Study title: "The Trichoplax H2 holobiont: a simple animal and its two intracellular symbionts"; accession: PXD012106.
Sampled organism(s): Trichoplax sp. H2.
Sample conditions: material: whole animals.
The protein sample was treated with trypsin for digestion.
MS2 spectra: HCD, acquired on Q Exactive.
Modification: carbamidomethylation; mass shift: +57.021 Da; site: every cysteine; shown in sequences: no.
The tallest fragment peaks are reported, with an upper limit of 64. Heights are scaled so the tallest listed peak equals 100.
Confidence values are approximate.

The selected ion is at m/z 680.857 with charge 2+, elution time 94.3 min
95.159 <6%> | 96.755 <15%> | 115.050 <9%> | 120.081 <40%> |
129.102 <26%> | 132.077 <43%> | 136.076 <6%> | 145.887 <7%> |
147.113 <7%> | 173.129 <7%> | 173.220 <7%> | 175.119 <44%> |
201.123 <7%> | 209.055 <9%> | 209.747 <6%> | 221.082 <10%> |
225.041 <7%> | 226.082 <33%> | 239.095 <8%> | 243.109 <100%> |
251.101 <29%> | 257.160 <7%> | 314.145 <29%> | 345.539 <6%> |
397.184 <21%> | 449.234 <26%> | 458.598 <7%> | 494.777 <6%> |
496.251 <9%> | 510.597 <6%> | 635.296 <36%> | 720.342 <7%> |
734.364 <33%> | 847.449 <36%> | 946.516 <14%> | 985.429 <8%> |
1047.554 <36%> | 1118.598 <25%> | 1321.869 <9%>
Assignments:
mz,ion
147.113,y1+ +K
449.234,y5+
635.296,y7+ +GE
734.364,y8+ +V
847.449,y9+ +L
946.516,y10+ +V
1047.554,y11+ +T
1118.598,y12+ +A
243.109,b2+ +NQ
314.145,b3+ +A
129.102,y1-H2O+
226.082,b2-NH3+
397.184,b4-H2O+
496.251,b5-H2O+
173.129,internal-TV-CO
201.123,internal-TV
Best hit: NQATVLVGETGSGK, high, 99%
Modifications: none | Molecular formula: C56H97N17O22 | Calculated mass: 1359.6994 Da | Share of listed intensity explained: 59% | Backbone bonds with an ion: 8 of 13 | Protein match: RNA helicase (TRIADDRAFT_61750, B3SBV6) | Neutral mass: 1359.699 Da